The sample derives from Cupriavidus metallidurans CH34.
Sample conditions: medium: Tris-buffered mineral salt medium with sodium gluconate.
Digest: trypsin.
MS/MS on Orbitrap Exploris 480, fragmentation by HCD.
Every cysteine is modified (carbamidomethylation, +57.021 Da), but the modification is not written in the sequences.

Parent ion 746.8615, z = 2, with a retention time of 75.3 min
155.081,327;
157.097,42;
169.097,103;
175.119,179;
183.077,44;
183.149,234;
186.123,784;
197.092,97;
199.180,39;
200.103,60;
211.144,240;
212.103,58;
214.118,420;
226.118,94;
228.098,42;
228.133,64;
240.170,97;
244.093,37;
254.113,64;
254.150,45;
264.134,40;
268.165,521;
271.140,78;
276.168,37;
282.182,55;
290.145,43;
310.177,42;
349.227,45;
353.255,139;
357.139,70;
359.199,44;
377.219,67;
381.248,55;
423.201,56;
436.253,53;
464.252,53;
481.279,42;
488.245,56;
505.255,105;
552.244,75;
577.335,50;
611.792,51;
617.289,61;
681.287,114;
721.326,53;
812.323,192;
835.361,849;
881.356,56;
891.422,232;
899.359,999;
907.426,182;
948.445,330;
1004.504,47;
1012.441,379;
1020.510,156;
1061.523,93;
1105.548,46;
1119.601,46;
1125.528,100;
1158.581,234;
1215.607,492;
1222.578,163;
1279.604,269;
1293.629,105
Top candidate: NVGPLISMEEM[Oxidation]TR (very high, 99%)
Calculated mass: 1491.7062 Da; Precursor mass error: +1.5 ppm; Protein: NADH-quinone oxidoreductase (nuoG, Q1LPV7); Species: Cupriavidus metallidurans; Stretches of unproven order: N1-V2
Marked peaks: 155.081 -> GP internal, 157.097 -> VG internal, 175.119 -> y_1, 183.149 -> PL-CO internal, 186.123 -> a_2, 197.092 -> b_2-NH3, 211.144 -> PL internal, 214.118 -> b_2, 254.113 -> b_3-NH3, 254.150 -> VGP internal, 268.165 -> GPL internal, 271.140 -> b_3, 276.168 -> y_2, 381.248 -> GPLI internal, 423.201 -> y_3, 464.252 -> b_5-NH3, 481.279 -> b_5, 488.245 -> y_4-CH4SO, 552.244 -> y_4, 577.335 -> b_6-NH3, 611.792 -> y_10^2+, 617.289 -> y_5-CH4SO, 681.287 -> y_5, 812.323 -> y_6, 835.361 -> y_7-CH4SO, 881.356 -> y_7-H2O, 899.359 -> y_7, 948.445 -> y_8-CH4SO, 1012.441 -> y_8, 1061.523 -> y_9-CH4SO, 1125.528 -> y_9, 1158.581 -> y_10-CH4SO, 1215.607 -> y_11-CH4SO, 1222.578 -> y_10, 1279.604 -> y_11